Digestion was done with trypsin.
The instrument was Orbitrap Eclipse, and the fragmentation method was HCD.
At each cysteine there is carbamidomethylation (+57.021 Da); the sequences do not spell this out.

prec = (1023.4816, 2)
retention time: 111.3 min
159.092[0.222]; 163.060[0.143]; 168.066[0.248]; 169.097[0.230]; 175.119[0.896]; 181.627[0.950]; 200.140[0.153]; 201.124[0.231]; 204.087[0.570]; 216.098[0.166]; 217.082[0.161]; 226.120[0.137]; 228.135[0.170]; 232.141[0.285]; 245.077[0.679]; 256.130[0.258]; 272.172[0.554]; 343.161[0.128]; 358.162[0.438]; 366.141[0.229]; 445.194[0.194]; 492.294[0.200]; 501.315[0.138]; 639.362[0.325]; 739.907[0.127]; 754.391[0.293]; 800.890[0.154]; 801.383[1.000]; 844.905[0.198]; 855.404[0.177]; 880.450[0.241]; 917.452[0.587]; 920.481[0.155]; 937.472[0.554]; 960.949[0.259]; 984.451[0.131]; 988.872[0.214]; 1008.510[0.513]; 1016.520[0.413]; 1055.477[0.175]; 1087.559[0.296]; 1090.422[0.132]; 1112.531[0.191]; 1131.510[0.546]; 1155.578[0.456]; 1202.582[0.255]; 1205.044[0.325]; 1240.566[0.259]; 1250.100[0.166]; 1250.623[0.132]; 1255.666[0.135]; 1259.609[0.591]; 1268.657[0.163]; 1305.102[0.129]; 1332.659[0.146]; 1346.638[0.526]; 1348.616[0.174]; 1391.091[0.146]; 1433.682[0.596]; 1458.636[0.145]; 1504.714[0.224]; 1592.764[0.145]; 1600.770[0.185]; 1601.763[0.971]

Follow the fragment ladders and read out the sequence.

The precursor sits at m/z 1023.4816 with charge 2+, so the neutral mass is 2044.949 Da.

y-ion ladder, read starting at the C-terminus, from H2O plus a proton (19.018):
y1 175.119: +156.101 = R
y2 232.141: +57.022 = G
y4 492.294: +260.153 = perhaps F + L/I (order unknown)
y5 639.362: +147.068 = F
y6 754.391: +115.029 = D
y7 917.452: +163.061 = Y
y8 1016.520: +99.068 = V
y9 1087.559: +71.039 = A
y10 1202.582: +115.023 = possibly D
y11 1259.609: +57.027 = G
y12 1346.638: +87.029 = S
y13 1433.682: +87.044 = S
y14 1504.714: +71.032 = A
y15 1601.763: +97.049 = P
MH+ exceeds the last y ion by 444.19, corresponding to a gap (residues unknown)

We read the b series from the N-terminus, starting from a proton (1.007):
b2 245.077: +244.070 = perhaps D + E, or M(+15.99) + P (order unknown)
b3 358.162: +113.085 = L/I
b4 445.194: +87.032 = S

Together the steps give [gap 244.070]LSPASSG[gap 115.023]AVYDF[gap 260.153]GR, with each open stretch written as its mass. Leu and Ile weigh the same, so both are written L.

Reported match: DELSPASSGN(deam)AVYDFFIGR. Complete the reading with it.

- DE: calculated 244.070, observed 244.070
- N(deam): calculated 115.027, observed 115.023
- FI: calculated 260.152, observed 260.153
Whole peptide: calculated 2044.938 Da, measured 2044.949.

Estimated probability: 0.99
Marked peaks:
y1 175.119
y2 232.141
y4 492.294
y5 639.362
y6 754.391
y7 917.452
y8 1016.520
y9 1087.559
y10 1202.582
y11 1259.609
y12 1346.638
y13 1433.682
y14 1504.714
y15 1601.763
y15++ 801.383
y16++ 844.905
b2 245.077
b3 358.162
b4 445.194
a2 217.082
int. PA 169.097
int. LS 201.124
int. SPA 256.130
int. SPAS 343.161